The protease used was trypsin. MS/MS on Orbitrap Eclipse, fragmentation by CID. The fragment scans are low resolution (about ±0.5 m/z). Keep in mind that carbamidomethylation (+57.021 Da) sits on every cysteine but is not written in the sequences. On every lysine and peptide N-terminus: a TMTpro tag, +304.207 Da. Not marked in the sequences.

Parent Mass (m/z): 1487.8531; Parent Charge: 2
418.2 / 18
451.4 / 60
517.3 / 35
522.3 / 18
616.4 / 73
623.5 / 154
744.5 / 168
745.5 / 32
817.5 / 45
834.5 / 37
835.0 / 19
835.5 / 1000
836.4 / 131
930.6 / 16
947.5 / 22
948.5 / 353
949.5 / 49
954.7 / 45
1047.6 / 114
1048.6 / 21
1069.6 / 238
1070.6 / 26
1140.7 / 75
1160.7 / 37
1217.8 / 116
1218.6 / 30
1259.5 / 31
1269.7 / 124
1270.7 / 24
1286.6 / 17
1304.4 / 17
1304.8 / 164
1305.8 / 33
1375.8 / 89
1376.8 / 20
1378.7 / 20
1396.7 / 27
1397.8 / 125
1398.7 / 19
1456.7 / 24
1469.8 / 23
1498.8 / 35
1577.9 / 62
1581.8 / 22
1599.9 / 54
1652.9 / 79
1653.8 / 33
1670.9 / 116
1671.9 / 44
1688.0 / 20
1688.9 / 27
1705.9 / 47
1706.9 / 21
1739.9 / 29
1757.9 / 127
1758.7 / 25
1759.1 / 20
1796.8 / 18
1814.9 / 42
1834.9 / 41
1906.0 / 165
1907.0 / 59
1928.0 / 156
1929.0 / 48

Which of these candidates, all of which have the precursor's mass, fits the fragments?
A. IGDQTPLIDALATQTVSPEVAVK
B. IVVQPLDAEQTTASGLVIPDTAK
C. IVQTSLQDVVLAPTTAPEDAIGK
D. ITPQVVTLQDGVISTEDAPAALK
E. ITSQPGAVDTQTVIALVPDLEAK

B fits best. Tally of matched b and y ions: 2 for A, 29 for B, 3 for C, 5 for D and 4 for E.

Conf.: 99%
Peaks accounted for:
mz,ion
451.4,y1
522.3,y2
623.5,y3
835.5,y5
948.5,y6
1047.6,y7
1160.7,y8
1217.8,y9
1304.8,y10
1375.8,y11
1577.9,y13
1705.9,y14
1834.9,y15
1906.0,y16
418.2,b1
517.3,b2
616.4,b3
744.5,b4
954.7,b6
1069.6,b7
1140.7,b8
1269.7,b9
1397.8,b10
1498.8,b11
1599.9,b12
1670.9,b13
1757.9,b14
1814.9,b15
1928.0,b16
817.5,y5-H2O
930.6,y6-H2O
1688.0,y14-H2O
1688.9,y14-NH3
1581.8,b12-H2O
1652.9,b13-H2O
1739.9,b14-H2O
745.5,b4 isotope
836.4,y5 isotope
949.5,y6 isotope
1048.6,y7 isotope
1070.6,b7 isotope
1218.6,y9 isotope
1270.7,b9 isotope
1305.8,y10 isotope
1376.8,y11 isotope
1398.7,b10 isotope
1671.9,b13 isotope
1706.9,y14 isotope
1758.7,b14 isotope
1907.0,y16 isotope
1929.0,b16 isotope